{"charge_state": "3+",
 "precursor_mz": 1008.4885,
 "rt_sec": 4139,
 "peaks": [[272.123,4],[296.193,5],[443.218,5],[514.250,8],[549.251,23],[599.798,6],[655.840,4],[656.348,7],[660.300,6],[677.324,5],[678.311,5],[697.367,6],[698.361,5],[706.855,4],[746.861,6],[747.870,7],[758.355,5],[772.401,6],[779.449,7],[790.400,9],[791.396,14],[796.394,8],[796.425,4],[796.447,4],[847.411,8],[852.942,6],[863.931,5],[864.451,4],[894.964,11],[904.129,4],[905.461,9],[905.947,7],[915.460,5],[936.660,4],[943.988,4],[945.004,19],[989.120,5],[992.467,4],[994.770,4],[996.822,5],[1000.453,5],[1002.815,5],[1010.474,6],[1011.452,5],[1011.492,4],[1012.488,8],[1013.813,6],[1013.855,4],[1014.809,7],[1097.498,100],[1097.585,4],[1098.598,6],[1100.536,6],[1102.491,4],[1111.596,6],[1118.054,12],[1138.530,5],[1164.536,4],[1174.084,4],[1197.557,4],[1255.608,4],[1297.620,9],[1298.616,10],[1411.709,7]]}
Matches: unidentified

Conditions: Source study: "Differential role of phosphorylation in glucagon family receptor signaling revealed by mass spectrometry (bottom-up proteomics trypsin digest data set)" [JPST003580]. Origin (species): Homo sapiens. For digestion, trypsin was used.